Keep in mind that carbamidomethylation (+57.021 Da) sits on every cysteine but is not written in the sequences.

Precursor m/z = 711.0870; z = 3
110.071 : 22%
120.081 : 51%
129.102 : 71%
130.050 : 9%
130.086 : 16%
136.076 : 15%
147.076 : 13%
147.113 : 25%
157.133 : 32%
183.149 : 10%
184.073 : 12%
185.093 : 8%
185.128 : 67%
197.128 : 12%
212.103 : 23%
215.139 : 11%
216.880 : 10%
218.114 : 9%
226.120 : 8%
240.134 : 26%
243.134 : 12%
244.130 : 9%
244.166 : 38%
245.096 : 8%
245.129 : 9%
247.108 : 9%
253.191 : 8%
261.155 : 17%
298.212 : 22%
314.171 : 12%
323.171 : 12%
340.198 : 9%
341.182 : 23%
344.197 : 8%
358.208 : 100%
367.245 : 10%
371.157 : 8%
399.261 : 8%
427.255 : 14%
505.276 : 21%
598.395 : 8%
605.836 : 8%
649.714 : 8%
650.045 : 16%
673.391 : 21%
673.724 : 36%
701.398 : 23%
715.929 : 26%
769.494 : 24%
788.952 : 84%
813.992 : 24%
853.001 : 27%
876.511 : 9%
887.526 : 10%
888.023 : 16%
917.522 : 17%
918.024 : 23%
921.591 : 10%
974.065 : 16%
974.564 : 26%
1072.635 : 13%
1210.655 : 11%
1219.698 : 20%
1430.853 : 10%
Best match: IALEKPLRPPPAFPVFPNK
ID confidence: almost certain
Calculated mass: 2130.2354 Da | Error: +1.8 ppm | Explained intensity: 77% | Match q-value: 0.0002 | Taxon: Phaffia rhodozyma | Residues whose order the peaks leave open: P6-R8, P9-F13, P14-V15
Peak labels: y1+ 147.113 | y2+ 261.155 | y3+ 358.208 | y4+ 505.276 | y6+ 701.398 | y11+ 1210.655 | y11++ 605.836 | y14++ 788.952 | y15++ 853.001 | y16++ 917.522 | y17++ 974.065 | y17+++ 649.714 | y18+++ 673.391 | b2+ 185.128 | b3+ 298.212 | b4+ 427.255 | b8+ 921.591 | b13+ 1430.853 | b13++ 715.929 | b15++ 813.992 | b16++ 887.526 | y1-H2O+ 129.102 | y1-NH3+ 130.086 | y2-NH3+ 244.130 | y3-H2O+ 340.198 | y3-NH3+ 341.182 | a2+ 157.133 | a4+ 399.261 | internal-PV 197.128 | internal-PN 212.103 | internal-LE-CO 215.139 | internal-LE 243.134 | internal-FP 245.129 | internal-ALE 314.171 | internal-FPV 344.197 | internal-PLR 367.245 | imm F 120.081 | y17+++ isotope 650.045 | y18+++ isotope 673.724 | b16++ isotope 888.023 | y16++ isotope 918.024 | y17++ isotope 974.564

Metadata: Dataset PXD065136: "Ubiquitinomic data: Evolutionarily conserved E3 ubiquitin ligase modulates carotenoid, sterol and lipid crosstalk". organism=Phaffia rhodozyma. Sample conditions: strain: CBS 6938; material: cells; time: 12 h culture; extract: K-ε-GG ubiquitin remnant peptide enrichment. Proteins were digested with trypsin. Recorded with HCD fragmentation (instrument: Q Exactive HF-X).